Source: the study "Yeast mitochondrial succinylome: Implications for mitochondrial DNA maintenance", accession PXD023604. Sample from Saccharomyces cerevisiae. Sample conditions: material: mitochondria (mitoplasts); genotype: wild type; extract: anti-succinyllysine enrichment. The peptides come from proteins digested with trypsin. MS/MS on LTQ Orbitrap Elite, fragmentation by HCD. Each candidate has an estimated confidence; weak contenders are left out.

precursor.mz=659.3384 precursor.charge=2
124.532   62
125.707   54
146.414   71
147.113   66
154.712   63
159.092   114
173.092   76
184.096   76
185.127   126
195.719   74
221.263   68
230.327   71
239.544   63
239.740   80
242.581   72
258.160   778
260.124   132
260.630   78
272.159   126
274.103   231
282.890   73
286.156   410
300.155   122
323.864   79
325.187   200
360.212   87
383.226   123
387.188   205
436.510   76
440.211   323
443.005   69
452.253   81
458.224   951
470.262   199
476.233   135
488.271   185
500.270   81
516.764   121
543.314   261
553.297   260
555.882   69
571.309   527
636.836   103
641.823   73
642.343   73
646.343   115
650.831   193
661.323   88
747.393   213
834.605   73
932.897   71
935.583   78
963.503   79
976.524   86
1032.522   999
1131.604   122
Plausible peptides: {"WVGK[+100.0160]TEEQLK": "90%"}
Calculated mass: 1316.6612 Da
Precursor mass error: +0.8 ppm
Bonds covered: 5 of 9
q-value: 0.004
Protein: Dihydrolipoyl dehydrogenase, mitochondrial (LPD1, P09624)
Position in protein: 392-401
Termini: one end was not made by the enzyme
Peaks accounted for: 147.113 (y1) | 646.343 (y5) | 747.393 (y6) | 1032.522 (y8) | 516.764 (y8 2+) | 1131.604 (y9) | 286.156 (b2) | 500.270 (y4-NH3) | 258.160 (a2) | 650.831 (p-NH3 2+) | 387.188 (int(GK[+100.0160]T)) | 159.092 (imm(W))